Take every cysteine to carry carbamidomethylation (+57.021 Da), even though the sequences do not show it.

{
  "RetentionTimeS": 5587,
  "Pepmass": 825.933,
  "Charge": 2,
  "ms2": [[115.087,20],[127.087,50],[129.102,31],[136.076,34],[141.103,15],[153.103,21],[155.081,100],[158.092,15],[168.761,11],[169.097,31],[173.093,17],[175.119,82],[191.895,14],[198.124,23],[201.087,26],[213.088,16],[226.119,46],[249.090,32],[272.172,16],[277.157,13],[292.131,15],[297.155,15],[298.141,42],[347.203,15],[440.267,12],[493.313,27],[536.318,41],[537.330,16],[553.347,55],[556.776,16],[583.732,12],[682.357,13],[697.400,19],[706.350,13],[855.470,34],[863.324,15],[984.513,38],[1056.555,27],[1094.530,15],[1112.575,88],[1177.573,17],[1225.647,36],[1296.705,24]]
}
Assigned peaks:
175.119 → y1
553.347 → y5
697.400 → y7
855.470 → y9
984.513 → y10
1112.575 → y12
1225.647 → y13
1296.705 → y14
155.081 → b2
226.119 → b3
158.092 → y1-NH3
536.318 → y5-NH3
127.087 → a2
198.124 → a3
141.103 → int. PA-CO
169.097 → int. PA
173.093 → int. AE-CO
201.087 → int. AE
298.141 → int. PAE
Peptide matches: {"GPAEALGAEASGSPPLAR": "confident, 99%"}
Modifications: none | Chemical formula: C70H115N21O25 | Intensity explained: 64% | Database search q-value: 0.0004 | Source protein: AAA+ ATPase domain-containing protein (CHLRE_06g265950v5, A0A2K3DN16) | Protein positions: 2455-2472 | Precursor neutral mass: 1649.851 Da

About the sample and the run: The sample was obtained from Chlamydomonas reinhardtii. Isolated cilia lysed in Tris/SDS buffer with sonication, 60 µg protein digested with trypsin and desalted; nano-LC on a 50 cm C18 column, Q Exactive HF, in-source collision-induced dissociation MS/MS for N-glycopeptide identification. Sample details: strain: M32; genotype: wild type; material: isolated cilia. The proteins were cleaved with trypsin. Instrument = Q Exactive HF; fragmentation = HCD.